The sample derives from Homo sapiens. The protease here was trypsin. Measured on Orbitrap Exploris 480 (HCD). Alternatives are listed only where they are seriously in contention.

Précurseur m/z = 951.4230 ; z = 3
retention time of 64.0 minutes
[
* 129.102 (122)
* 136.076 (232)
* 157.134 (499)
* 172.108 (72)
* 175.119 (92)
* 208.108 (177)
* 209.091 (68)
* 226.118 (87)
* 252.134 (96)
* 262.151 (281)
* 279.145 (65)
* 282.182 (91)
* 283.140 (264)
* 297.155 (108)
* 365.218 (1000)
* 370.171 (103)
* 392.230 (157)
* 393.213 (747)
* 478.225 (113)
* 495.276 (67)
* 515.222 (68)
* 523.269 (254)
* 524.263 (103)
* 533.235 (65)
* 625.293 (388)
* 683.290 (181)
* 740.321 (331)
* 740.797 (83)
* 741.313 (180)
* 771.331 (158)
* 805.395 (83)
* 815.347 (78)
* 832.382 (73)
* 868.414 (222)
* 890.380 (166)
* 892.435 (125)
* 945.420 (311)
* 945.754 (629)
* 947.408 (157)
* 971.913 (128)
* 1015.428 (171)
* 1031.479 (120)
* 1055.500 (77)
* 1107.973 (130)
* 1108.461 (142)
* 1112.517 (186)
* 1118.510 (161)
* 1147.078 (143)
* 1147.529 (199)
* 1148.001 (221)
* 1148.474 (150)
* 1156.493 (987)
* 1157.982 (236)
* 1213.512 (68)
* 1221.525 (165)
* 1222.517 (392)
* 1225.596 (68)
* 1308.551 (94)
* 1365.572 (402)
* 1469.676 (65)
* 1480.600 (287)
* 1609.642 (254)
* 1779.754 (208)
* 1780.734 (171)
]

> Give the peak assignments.
136.076 imm Y, 175.119 y1, 208.108 b2-H2O, 209.091 b2-NH3, 226.118 b2, 262.151 y2, 279.145 b3-H2O, 282.182 int(PAI), 283.140 int(PGQ), 297.155 b3, 370.171 int(PGQS), 392.230 b4-H2O, 393.213 b4-NH3, 478.225 y4, 523.269 b5-H2O, 533.235 int(PGQSY), 625.293 y5, 683.290 y12++, 740.321 y6, 740.797 y13++, 805.395 b8-H2O, 868.414 y7, 890.380 y16++, 892.435 b9-H2O, 945.420 prec-H2O+++, 945.754 prec-NH3+++, 971.913 y17++, 1015.428 y18++, 1031.479 y8, 1055.500 b10-H2O, 1107.973 y20++, 1112.517 b11-H2O, 1118.510 y9, 1156.493 y21++, 1221.525 y10, 1225.596 b12-H2O, 1308.551 y11, 1365.572 y12, 1469.676 b14-H2O, 1480.600 y13, 1609.642 y14, 1779.754 y16

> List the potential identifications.
QPAIMPGQSYGLEDGSCSYKDFSESR
ID confidence: confident, 99%

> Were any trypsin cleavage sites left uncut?
1 left uncut: after K20.

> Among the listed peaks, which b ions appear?
b2 and b3.

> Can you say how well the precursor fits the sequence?
Expected m/z 951.4216; deviation +1.5 ppm.

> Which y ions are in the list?
y1, y2, y4, y5, y6, y7, y8, y9, y10, y11, y12, y13, y14, y16, y17, y18, y20 and y21.